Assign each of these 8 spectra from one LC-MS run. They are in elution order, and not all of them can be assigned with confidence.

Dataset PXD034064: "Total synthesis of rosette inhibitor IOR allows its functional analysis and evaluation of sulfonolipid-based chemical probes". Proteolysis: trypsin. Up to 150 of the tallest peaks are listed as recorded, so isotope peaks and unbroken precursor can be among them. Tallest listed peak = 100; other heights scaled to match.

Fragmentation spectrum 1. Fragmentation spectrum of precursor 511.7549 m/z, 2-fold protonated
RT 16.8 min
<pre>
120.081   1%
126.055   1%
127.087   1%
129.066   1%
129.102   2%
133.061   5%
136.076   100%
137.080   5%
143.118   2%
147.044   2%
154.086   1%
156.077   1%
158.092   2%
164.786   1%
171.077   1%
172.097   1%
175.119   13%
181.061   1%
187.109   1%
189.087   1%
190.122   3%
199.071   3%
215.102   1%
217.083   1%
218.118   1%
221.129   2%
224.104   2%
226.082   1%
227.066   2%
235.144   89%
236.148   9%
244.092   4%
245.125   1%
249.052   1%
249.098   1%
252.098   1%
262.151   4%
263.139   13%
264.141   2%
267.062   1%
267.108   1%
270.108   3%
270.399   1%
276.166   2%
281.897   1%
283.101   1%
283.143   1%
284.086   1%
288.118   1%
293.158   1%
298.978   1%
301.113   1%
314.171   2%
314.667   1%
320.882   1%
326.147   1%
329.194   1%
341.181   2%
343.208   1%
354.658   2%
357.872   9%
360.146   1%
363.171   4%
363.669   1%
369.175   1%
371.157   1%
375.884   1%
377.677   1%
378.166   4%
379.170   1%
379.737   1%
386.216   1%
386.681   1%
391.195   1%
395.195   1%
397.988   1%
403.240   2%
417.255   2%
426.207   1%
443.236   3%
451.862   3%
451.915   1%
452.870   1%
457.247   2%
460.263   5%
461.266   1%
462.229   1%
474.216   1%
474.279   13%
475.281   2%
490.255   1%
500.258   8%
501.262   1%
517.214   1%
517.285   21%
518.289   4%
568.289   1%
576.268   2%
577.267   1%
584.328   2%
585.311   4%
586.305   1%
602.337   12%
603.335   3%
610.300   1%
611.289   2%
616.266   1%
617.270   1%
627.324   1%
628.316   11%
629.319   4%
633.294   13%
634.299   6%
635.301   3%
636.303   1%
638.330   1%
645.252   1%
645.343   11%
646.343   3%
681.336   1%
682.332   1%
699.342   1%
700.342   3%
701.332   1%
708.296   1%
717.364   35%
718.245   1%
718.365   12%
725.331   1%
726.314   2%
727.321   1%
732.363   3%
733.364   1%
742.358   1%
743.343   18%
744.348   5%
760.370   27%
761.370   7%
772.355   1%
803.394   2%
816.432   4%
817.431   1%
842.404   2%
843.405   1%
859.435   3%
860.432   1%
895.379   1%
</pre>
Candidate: YVDQGGGK[Carbamyl]R
How sure: very likely, 90%
Other possibilities: none
Assignments: y1 175.119, y3 403.240, y4 460.263, y5 517.285, y6 645.343, y7 760.370, y8 859.435, b2 263.139, b3 378.166, y1-NH3 158.092, y2-NH3 329.194, y3-NH3 386.216, y4-NH3 443.236, y5-NH3 500.258, y6-NH3 628.316, y7-H2O 742.358, y7-NH3 743.343, y8-NH3 842.404, b2-H2O 245.125, a2 235.144, internal-VD-CO 187.109, internal-VD 215.102, internal-DQ 244.092, internal-DQG 301.113, imm. Y 136.076, imm. Y M+1 137.080, a2 M+1 236.148, b2 M+1 264.141, b3 M+1 379.170, y4 M+1 461.266, y5-NH3 M+1 501.262, y5 M+1 518.289, y6-NH3 M+1 629.319, y6 M+1 646.343, y7-NH3 M+1 744.348, y7 M+1 761.370, y8-NH3 M+1 843.405, y8 M+1 860.432

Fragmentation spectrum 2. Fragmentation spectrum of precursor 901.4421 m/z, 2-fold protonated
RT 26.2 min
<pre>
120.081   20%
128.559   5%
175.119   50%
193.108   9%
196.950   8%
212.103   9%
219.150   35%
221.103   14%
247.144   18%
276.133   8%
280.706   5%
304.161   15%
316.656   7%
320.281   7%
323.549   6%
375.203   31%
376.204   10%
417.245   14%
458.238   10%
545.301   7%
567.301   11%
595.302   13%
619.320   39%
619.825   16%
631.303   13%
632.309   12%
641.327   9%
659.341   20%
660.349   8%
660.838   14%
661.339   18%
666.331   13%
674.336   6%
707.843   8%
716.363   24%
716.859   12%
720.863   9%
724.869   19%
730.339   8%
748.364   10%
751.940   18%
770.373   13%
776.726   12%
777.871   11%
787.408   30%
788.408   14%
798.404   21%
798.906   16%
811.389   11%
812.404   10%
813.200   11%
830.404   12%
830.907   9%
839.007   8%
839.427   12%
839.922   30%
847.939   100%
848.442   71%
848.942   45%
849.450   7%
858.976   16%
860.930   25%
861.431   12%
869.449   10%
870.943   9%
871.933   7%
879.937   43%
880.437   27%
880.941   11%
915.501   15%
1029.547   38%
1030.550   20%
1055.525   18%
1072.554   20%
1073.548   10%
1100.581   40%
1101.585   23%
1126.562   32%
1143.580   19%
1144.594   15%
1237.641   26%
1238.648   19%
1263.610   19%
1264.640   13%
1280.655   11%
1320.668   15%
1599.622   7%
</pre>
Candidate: VFQM[Oxidation]HANK[Carbamyl]QNQIER
How sure: long shot, 35%
Other possibilities: [Carbamyl]-VFQM[Oxidation]HANKQNQIER [long shot, 10%]
These differ only in where the modification sits.
Assignments, assuming the first: y1 175.119, y2 304.161, y3 417.245, y4 545.301, y5 659.341, y6 787.408, y8 1072.554, y9 1143.580, y10 1280.655, b2 247.144, b3 375.203, b6 730.339, y5-H2O 641.327, y6-NH3 770.373, y8-NH3 1055.525, y9-NH3 1126.562, y10-NH3 1263.610, b4-CH4SO 458.238, b5-CH4SO 595.302, a2 219.150, p-CH4SO++ 869.449, imm. F 120.081, b3 M+1 376.204, y5 M+1 660.349, y6 M+1 788.408, y8 M+1 1073.548

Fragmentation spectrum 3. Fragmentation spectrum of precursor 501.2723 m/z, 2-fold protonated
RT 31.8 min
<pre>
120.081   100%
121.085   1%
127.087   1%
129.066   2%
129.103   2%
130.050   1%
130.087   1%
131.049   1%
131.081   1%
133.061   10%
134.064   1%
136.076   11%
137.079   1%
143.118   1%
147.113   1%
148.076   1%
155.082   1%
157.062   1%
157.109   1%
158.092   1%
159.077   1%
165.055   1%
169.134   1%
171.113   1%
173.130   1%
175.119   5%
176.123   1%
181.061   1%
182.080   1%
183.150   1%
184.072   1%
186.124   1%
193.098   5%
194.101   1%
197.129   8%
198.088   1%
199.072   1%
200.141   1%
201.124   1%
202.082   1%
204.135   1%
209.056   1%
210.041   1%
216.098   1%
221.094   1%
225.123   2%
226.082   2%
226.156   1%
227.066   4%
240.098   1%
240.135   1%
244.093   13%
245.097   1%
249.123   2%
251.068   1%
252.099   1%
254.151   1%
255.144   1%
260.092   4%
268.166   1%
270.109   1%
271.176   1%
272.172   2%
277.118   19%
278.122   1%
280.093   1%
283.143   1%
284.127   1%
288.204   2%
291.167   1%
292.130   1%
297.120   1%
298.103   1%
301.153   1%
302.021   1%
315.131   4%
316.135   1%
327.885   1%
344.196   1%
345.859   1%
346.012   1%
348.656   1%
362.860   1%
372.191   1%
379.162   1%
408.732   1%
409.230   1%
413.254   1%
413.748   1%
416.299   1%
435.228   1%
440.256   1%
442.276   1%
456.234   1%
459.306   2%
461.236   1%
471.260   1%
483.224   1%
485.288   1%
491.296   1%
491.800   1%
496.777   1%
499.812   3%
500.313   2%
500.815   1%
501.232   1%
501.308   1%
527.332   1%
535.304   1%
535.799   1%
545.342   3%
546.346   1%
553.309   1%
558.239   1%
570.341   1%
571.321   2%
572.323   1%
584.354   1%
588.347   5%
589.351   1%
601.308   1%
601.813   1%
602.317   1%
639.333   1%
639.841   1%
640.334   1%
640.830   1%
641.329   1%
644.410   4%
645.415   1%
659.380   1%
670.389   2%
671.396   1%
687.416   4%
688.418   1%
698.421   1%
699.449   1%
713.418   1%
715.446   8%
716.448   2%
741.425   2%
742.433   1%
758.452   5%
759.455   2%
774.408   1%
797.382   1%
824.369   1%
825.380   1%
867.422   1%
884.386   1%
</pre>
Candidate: DQAVEK[Carbamyl]IR
How sure: very likely, 90%
Other possibilities: none
Assignments: y1 175.119, y2 288.204, y3 459.306, y4 588.347, y5 687.416, y6 758.452, b2 244.093, b3 315.131, y1-H2O 157.109, y1-NH3 158.092, y2-NH3 271.176, y3-NH3 442.276, y4-H2O 570.341, y4-NH3 571.321, y5-NH3 670.389, y6-NH3 741.425, b2-H2O 226.082, b2-NH3 227.066, b3-H2O 297.120, b3-NH3 298.103, a2 216.098, internal-AVEK[Carbamyl] 471.260, y1 M+1 176.123, b2 M+1 245.097, b3 M+1 316.135, y4-NH3 M+1 572.323, y4 M+1 589.351, y5-NH3 M+1 671.396, y5 M+1 688.418, y6-NH3 M+1 742.433, y6 M+1 759.455

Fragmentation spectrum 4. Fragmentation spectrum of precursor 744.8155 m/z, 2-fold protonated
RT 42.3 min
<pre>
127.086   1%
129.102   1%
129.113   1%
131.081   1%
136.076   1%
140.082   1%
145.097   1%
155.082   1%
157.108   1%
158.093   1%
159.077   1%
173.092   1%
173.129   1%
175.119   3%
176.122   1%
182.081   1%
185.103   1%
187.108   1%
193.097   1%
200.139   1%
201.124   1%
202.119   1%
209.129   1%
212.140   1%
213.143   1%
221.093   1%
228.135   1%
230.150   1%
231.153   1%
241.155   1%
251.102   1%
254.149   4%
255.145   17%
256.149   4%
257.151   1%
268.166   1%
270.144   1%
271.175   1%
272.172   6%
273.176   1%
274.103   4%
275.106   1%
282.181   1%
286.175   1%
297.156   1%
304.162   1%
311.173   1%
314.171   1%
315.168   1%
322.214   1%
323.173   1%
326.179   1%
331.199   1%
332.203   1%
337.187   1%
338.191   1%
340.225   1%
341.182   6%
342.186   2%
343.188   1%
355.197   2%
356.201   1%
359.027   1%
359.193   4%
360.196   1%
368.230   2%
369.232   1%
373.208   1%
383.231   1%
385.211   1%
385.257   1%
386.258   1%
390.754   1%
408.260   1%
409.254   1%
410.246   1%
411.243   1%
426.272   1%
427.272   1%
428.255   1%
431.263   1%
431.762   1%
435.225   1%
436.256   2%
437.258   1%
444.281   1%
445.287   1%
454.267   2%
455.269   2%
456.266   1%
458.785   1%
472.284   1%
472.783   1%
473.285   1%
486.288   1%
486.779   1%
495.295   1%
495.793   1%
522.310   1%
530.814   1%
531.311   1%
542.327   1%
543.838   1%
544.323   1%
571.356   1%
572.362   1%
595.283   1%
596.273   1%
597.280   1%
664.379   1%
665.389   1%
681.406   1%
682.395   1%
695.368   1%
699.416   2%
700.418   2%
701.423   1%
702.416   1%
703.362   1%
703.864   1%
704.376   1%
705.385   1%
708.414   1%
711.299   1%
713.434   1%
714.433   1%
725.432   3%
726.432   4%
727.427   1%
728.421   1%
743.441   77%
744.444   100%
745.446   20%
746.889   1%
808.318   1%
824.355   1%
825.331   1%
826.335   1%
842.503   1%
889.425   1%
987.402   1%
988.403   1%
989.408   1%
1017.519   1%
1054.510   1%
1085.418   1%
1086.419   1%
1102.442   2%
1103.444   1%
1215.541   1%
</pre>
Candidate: TGDINYNDYQ[Deamidated]ER
How sure: likely, 80%
Other possibilities: TGDINYN[Deamidated]DYQER [long shot, 5%]
These differ only in where the modification sits.
Assignments, assuming the first: y1 175.119, y2 304.162, y4 596.273, y5 711.299, y6 825.331, y7 988.403, y8 1102.442, y9 1215.541, b2 159.077, b3 274.103, y1-H2O 157.108, y1-NH3 158.093, y6-NH3 808.318, y8-NH3 1085.418, a2 131.081, imm. R 129.113, imm. Y 136.076, y1 M+1 176.122, b3 M+1 275.106, y4 M+1 597.280, y6 M+1 826.335, y7 M+1 989.408, y8-NH3 M+1 1086.419, y8 M+1 1103.444

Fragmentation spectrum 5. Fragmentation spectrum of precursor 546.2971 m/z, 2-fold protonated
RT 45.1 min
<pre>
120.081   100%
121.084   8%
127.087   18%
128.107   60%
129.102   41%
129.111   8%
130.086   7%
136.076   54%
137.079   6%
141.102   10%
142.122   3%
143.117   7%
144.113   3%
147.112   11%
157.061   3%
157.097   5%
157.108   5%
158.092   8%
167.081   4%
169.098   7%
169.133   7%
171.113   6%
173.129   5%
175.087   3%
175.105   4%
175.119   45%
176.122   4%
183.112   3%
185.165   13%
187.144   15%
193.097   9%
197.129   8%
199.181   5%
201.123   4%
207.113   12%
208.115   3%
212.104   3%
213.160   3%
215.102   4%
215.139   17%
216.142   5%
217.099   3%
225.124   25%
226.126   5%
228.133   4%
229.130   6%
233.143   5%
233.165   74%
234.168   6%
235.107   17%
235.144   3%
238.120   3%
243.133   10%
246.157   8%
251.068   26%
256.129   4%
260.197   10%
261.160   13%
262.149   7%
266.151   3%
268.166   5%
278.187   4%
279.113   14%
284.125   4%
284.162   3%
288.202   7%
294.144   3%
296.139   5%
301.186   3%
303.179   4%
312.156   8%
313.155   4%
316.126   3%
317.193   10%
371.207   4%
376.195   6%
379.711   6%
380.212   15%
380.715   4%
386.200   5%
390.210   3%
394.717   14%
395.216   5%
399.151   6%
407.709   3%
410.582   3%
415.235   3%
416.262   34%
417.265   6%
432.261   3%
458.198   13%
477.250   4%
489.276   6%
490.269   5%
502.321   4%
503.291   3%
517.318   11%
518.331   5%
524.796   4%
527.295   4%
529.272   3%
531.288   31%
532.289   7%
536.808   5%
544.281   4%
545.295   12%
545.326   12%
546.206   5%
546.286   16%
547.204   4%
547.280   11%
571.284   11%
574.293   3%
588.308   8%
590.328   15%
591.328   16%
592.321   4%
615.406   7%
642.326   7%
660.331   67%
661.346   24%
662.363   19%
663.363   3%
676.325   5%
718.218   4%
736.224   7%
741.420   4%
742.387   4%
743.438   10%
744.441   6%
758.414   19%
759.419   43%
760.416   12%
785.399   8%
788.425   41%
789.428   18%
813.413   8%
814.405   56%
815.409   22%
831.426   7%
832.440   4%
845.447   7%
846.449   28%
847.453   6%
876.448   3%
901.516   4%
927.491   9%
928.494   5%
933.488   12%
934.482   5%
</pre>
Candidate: FLK[Carbamyl]EDVAAR
How sure: likely, 80%
Other possibilities: [Carbamyl]-FLKEDVAAR [long shot, 5%]
These differ only in where the modification sits.
Assignments, assuming the first: y1 175.119, y2 246.157, y3 317.193, y4 416.262, y5 531.288, y5++ 266.151, y6 660.331, y7 831.426, b2 261.160, b3 432.261, b5 676.325, y1-H2O 157.108, y1-NH3 158.092, y2-NH3 229.130, y6-H2O 642.326, y7-H2O 813.413, y7-NH3 814.405, y7-NH3++ 407.709, y8-NH3 927.491, b3-NH3 415.235, b4-NH3 544.281, a2 233.165, imm. F 120.081, imm. F M+1 121.084, y1 M+1 176.122, a2 M+1 234.168, y4 M+1 417.265, y5 M+1 532.289, y7-NH3 M+1 815.409, y8-NH3 M+1 928.494

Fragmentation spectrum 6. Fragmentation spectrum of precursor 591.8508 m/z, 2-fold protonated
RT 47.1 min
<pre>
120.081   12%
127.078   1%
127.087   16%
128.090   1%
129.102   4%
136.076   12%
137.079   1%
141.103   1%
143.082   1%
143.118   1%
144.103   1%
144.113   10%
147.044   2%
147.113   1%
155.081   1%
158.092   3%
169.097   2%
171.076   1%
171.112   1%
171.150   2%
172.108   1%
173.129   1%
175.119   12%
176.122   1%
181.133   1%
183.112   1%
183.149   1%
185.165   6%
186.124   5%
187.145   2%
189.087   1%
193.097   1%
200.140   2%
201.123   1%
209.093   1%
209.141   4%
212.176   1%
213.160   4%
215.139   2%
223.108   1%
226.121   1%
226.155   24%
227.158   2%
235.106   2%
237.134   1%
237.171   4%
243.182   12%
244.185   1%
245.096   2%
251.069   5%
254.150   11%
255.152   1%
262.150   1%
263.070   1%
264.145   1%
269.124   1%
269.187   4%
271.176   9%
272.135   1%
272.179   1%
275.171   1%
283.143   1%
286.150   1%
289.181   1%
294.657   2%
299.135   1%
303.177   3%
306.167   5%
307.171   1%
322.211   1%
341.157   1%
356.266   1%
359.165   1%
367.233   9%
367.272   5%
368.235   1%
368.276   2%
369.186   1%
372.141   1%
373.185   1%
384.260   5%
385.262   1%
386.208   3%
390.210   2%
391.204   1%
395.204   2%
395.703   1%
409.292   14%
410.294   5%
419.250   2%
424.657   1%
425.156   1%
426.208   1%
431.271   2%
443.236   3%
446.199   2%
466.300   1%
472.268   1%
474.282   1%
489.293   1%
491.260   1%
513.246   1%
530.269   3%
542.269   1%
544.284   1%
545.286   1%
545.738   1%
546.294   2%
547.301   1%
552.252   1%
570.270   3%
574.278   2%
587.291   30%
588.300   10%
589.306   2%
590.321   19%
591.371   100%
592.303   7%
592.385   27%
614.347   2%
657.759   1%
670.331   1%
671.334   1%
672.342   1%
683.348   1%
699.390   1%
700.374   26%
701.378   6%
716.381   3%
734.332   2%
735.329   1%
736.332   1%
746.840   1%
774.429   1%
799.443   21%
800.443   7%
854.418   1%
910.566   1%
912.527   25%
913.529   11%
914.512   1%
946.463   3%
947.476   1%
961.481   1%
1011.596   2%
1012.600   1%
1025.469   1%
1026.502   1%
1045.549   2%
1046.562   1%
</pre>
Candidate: K[Carbamyl]VIVLGSGPNR
How sure: toss-up, 45%
Other possibilities: [Carbamyl]-KVIVLGSGPNR [toss-up, 45%]
These differ only in where the modification sits.
Assignments, assuming the first: y1 175.119, y4 443.236, y5 530.269, y6 587.291, y7 700.374, y8 799.443, y9 912.527, y10 1011.596, b2 271.176, b3 384.260, y1-NH3 158.092, y2-NH3 272.135, y3-NH3 369.186, y4-NH3 426.208, y5-NH3 513.246, y7-NH3 683.348, b2-NH3 254.150, b3-NH3 367.233, b4-NH3 466.300, a1 144.113, a2 243.182, a3 356.266, internal-GP-CO 127.087, internal-LG-CO 143.118, internal-GP 155.081, internal-LG 171.112, internal-VI-CO 185.165, internal-VI 213.160, internal-GPN 269.124, internal-GSGP 299.135, internal-GP-CO M+1 128.090, y1 M+1 176.122, a2 M+1 244.185, b2-NH3 M+1 255.152, b2 M+1 272.179, b3-NH3 M+1 368.235, b3 M+1 385.262, y6 M+1 588.300, y6 M+2 589.306, y7 M+1 701.378, y8 M+1 800.443, y9 M+1 913.529, y10 M+1 1012.600

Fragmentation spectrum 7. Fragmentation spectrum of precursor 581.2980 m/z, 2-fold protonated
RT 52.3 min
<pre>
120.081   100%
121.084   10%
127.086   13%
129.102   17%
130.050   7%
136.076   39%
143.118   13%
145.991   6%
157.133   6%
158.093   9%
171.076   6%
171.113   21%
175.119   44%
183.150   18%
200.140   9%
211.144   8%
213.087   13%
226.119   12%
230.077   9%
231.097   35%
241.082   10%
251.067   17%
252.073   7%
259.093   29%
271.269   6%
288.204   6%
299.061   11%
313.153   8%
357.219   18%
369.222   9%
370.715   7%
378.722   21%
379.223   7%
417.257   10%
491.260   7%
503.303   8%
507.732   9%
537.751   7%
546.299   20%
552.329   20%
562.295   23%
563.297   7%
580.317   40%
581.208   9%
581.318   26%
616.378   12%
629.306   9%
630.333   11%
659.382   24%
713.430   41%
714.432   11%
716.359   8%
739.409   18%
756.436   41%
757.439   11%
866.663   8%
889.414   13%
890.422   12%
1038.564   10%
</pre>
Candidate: EEFPLEK[Carbamyl]AR
How sure: very likely, 90%
Other possibilities: none
Assignments: y1 175.119, y3 417.257, y4 546.299, y5 659.382, y6 756.436, y6++ 378.722, b2 259.093, y1-NH3 158.093, y6-NH3 739.409, b2-H2O 241.082, a2 231.097, internal-PL-CO 183.150, internal-PL 211.144, imm. F 120.081, imm. F M+1 121.084, y6++ M+1 379.223, y6 M+1 757.439

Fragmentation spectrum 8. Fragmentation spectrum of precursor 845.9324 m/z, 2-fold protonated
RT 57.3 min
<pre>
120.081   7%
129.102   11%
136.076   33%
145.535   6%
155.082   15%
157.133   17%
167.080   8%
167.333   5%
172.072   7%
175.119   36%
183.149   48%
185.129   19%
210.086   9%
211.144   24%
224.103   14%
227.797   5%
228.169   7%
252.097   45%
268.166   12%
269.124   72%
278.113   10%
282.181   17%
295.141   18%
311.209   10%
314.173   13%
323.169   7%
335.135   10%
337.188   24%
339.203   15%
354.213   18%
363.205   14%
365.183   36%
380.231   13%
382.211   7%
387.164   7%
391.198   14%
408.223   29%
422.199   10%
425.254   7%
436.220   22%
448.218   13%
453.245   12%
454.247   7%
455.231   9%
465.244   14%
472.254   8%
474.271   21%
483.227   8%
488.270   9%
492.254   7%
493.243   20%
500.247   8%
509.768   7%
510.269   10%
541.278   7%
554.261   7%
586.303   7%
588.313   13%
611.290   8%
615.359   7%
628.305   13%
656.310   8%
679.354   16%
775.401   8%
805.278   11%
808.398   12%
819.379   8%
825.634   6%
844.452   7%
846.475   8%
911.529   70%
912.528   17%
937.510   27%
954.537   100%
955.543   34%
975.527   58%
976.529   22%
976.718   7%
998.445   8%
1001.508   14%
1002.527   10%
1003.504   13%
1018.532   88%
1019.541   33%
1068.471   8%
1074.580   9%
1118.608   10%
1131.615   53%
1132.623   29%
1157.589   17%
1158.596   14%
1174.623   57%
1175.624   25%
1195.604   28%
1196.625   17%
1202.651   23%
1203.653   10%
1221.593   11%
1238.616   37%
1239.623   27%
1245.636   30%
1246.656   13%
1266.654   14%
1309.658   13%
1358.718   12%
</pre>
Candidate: NGPLAGYPIESM[Oxidation]K[Carbamyl]VR
How sure: very likely, 90%
Other possibilities: none
Assignments: y1 175.119, y5 679.354, y6 808.398, y8 1018.532, y8++ 509.768, y10 1238.616, y11 1309.658, b2 172.072, b3 269.124, b4 382.211, b5 453.245, b6 510.269, y5-CH4SO 615.359, y8-CH4SO 954.537, y8-NH3 1001.508, y10-CH4SO 1174.623, y10-NH3 1221.593, b3-NH3 252.097, b4-NH3 365.183, b5-NH3 436.220, b6-H2O 492.254, b6-NH3 493.243, b7-NH3 656.310, a4 354.213, internal-GPL 268.166, internal-PLA 282.181, internal-GPLA 339.203, imm. Y 136.076, b5 M+1 454.247, y8-CH4SO M+1 955.543, y8 M+1 1019.541, y10-CH4SO M+1 1175.624, y10 M+1 1239.623